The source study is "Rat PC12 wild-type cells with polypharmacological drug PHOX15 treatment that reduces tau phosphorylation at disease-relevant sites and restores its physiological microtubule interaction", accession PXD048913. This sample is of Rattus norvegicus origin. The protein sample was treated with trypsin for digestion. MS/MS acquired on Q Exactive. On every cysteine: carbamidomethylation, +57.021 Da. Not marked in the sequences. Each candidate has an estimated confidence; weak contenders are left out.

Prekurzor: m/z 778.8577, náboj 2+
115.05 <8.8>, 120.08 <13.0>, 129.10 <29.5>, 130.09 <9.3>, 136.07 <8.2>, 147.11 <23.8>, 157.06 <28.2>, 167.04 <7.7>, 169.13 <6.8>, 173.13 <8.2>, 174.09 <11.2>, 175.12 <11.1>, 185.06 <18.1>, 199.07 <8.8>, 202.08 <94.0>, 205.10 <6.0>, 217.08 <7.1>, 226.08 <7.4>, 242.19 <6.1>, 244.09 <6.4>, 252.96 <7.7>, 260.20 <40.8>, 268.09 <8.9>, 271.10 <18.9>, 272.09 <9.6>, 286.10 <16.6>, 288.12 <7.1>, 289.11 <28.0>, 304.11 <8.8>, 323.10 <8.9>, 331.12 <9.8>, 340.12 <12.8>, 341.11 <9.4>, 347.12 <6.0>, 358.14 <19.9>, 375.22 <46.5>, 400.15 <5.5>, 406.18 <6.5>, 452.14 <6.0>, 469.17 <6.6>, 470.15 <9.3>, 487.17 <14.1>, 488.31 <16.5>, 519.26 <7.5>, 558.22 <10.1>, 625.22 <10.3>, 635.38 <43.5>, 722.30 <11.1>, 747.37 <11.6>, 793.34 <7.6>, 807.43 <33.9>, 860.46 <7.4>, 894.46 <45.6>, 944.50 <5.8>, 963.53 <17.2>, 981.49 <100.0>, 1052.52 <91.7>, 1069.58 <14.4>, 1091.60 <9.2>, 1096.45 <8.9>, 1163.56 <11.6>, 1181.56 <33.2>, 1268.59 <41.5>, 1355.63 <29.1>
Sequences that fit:
  SNSSEASSGDFLDLK	99%
Chemical formula: C64H101N17O28 | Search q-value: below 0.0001 | Taxon: Rattus norvegicus | Neutral mass: 1555.701 Da
Peak annotations:
y1	147.11
y2	260.20
y3	375.22
y4	488.31
y5	635.38
y7	807.43
y8	894.46
y9	981.49
y10	1052.52
y11	1181.56
y12	1268.59
y13	1355.63
b2	202.08
b3	289.11
y1-H2O	129.10
y1-NH3	130.09
y2-H2O	242.19
y11-H2O	1163.56
b2-NH3	185.06
b3-H2O	271.10
b3-NH3	272.09
b4-H2O	358.14
b5-H2O	487.17
b6-H2O	558.22
a2	174.09
int. SE-H2O	199.07
int. SE	217.08
int. SSE-H2O	286.10
int. SEA	288.12
int. SSE	304.11
int. SSGD	347.12
immonium F	120.08